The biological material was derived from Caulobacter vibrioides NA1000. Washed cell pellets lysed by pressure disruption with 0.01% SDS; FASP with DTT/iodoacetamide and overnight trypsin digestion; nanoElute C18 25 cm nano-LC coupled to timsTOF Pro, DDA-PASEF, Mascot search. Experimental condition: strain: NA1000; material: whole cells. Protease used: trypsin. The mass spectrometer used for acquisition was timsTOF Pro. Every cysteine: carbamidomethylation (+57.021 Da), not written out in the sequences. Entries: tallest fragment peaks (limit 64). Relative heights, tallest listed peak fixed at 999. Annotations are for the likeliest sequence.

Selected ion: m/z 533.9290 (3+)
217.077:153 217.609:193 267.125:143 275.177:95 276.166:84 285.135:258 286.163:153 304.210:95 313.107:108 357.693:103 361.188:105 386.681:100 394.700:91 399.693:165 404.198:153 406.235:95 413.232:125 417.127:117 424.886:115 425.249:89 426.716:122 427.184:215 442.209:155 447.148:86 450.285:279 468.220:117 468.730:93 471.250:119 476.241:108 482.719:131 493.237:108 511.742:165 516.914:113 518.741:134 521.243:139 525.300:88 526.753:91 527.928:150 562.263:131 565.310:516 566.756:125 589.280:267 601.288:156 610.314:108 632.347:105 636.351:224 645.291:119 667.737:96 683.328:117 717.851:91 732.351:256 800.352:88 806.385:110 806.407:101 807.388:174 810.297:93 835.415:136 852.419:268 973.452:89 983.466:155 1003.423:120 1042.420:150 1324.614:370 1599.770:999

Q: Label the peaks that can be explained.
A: 450.285 (y3 +FKR), 565.310 (y4 +D), 636.351 (y5 +A), 852.419 (y7 +SE), 426.716 (y7++), 983.466 (y8 +M), 589.280 (y10++ +HG), 1324.614 (y11 +F), 442.209 (y11+++), 276.166 (b2 +FK), 482.719 (b8++), 511.742 (y9-H2O++), 717.851 (y12-H2O++), 566.756 (b10-H2O++), 527.928 (precursor-H2O+++), 1599.770 (precursor), 413.232 (int KFH)

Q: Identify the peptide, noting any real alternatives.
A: FKFHGMSEADFKR, probability 99%